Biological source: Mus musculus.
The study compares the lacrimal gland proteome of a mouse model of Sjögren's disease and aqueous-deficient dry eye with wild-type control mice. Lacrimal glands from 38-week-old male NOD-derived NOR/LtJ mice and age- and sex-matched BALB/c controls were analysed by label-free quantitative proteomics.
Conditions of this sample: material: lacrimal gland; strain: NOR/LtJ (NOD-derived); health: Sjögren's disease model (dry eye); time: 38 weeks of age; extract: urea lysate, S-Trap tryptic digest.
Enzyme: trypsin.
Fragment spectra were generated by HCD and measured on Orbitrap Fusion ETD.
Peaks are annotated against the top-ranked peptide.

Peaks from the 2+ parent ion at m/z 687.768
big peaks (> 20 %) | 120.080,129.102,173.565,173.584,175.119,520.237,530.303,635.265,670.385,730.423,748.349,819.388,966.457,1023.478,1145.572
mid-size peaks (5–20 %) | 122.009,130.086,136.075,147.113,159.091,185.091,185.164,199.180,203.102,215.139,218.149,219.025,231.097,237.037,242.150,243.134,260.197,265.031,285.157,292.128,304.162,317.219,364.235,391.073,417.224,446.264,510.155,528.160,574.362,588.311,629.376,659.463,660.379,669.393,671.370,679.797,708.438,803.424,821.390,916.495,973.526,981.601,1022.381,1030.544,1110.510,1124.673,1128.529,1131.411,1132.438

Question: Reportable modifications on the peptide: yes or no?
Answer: Yes; methylthio (MMTS) blocking on C1.

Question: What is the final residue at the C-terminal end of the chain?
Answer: R, that is, arginine.

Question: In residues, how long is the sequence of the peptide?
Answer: 12 amino acid residues.

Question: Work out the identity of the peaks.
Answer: 175.119: y1 +R, 304.162: y2 +E, 520.237: y4 +SE, 635.265: y5 +D, 748.349: y6 +L, 819.388: y7 +A, 966.457: y8 +F, 1023.478: y9 +G, 1110.510: y10 +S, 265.031: b2 +C(mmts)D, 391.073: b4-H2O, 122.009: a1, 237.037: a2, 292.128: int SGF, 120.080: imm. F

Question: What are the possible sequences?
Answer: C(mmts)DSGFALDSEER [very high, 99%]

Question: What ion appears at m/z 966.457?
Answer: For m/z 966.457, the assignment is y8: the last 8 residues (FALDSEER), charge 1+.

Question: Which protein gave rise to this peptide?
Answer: Fibrillin-1 (Fbn1, Q61554), residues 1057 to 1068.